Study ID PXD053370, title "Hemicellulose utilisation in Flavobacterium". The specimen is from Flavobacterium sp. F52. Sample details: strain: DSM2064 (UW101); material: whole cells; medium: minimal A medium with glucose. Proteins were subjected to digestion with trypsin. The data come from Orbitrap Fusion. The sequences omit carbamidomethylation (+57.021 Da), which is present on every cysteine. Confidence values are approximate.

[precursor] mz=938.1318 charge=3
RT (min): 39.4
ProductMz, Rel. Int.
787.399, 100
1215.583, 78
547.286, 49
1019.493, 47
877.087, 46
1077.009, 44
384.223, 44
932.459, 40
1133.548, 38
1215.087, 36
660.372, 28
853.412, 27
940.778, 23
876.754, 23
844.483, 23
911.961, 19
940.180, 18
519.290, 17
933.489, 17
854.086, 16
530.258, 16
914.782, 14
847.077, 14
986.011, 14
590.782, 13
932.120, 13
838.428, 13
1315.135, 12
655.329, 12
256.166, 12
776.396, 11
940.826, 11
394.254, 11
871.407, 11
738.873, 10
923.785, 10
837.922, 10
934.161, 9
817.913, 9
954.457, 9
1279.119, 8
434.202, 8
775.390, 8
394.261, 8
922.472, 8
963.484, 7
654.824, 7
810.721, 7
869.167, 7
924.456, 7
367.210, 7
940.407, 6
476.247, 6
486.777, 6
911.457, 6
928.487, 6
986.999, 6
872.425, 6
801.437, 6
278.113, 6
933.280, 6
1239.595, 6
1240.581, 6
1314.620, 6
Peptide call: ALAQYLDN[Deamidated]TFTPPAKPAEWYNATTK (0.95)
Modifications: deamidation on N8
Calculated monoisotopic mass: 2811.3756 Da
Error: -0.7 ppm
Share of listed intensity explained: 65%
Bond coverage: 12 of 24
Precursor neutral mass: 2811.374 Da
Stretches of unproven order: A1-L2, N8-T9, P13-A14, P16-K25
Peak annotations: y14^2 787.399, y21^2 iso1 1215.583, b5 547.286, y18^2 1019.493, y23^3 iso1 877.087, y19^2 1077.009, b4 384.223, prec-NH3^3 932.459, y20^2 1133.548, y21^2 1215.087, b6 660.372, y23^3 876.754, a5 519.290, b5-NH3 530.258, y10^2 590.782, prec-H2O^3 932.120, y15^2 iso1 838.428, b3 256.166, y13^2 738.873, y15^2 837.922, y22^2 1279.119, b7 775.390, y11^2 654.824, int(LAQY) 476.247, y16^2 911.457, b8-H2O 872.425, int(YN) 278.113, b11 1239.595, y23^2 1314.620